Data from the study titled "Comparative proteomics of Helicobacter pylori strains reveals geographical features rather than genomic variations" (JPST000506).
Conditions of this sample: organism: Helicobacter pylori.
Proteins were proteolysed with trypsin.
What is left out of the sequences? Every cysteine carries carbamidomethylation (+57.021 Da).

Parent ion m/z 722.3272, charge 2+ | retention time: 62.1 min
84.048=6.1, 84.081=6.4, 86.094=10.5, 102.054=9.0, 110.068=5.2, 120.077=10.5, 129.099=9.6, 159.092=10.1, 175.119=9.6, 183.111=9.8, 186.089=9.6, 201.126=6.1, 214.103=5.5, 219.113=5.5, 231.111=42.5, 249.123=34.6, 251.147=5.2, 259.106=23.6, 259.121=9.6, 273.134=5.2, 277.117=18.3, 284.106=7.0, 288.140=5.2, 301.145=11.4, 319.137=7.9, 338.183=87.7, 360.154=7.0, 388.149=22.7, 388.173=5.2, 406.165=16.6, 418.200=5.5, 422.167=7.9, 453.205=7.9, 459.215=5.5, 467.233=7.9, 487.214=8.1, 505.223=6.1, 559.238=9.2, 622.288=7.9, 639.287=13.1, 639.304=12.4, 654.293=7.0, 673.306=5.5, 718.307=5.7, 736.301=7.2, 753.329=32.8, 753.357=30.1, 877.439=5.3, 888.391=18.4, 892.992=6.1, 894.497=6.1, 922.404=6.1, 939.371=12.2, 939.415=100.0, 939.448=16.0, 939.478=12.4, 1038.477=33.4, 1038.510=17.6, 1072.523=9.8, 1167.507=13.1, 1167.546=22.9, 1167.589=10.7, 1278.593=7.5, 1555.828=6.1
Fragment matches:
102.054,a1
159.092,immonium W
175.119,y1
249.123,a2
259.106,b2-18
277.117,b2
338.183,y2
388.149,b3-18
406.165,b3
453.205,y3
487.214,b4-18
505.223,b4
639.287,y4
673.306,b5-18
736.301,y5-17
753.329,y5
939.415,y6
1038.477,y7
1167.507,y8
Peptide call: EFEVWNWDYR, 0.99
Modifications: none | Chemical formula: C69H86N16O19 | Share of listed intensity explained: 51% | From protein: Catalase (katA, P77872) | Species: Helicobacter pylori | Neutral mass: 1442.640 Da | Order taken from the database: E1-F2